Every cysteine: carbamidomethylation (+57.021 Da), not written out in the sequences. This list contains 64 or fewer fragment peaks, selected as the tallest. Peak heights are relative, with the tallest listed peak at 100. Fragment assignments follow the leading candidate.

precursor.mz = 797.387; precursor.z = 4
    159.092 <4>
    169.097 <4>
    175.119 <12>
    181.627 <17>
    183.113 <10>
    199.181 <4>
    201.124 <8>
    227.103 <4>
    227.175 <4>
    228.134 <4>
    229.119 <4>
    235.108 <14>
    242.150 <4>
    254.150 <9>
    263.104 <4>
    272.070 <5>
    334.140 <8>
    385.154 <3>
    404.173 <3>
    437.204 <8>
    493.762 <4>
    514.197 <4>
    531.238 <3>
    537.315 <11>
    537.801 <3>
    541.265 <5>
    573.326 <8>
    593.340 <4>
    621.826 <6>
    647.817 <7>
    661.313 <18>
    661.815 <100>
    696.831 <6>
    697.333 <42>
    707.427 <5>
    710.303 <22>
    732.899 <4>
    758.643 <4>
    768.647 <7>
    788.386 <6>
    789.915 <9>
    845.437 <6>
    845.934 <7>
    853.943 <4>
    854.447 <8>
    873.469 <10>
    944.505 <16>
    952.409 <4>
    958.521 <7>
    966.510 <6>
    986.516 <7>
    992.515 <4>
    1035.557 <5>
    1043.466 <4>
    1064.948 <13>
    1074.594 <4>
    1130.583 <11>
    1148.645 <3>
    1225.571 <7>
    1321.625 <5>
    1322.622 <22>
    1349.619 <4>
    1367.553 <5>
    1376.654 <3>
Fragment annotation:
732.899,y13²⁺
789.915,y14²⁺
853.943,y15²⁺
531.238,b5
1367.553,b12
845.437,y15-NH3²⁺
159.092,Imm-W
845.934,y15-NH3²⁺+i
854.447,y15²⁺+i
Top candidate: GMGWVQFSSEEELQNALQQENHIIDGVK, 0.60
Another precursor seems to contribute: AFDMWAGDVNDLLK, charge 2, m/z 797.88; its peaks: b3 334.140, y8 873.469, y9 944.505, y10 1130.583, y12 1376.654

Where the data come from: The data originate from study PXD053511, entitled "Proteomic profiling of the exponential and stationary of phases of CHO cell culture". Sample origin: Cricetulus griseus. Recorded for this sample: strain: CHO-K1GS (non-antibody producing); material: cell pellet; medium: CD FortiCHO with 4 mM L-glutamine; treatment: cycloheximide before harvest; dose: 100 µg/ml for 5 min; time: 96 h (exponential phase). Digestion was done with trypsin. The fragmentation method was HCD, and the measurements were made on Orbitrap Eclipse.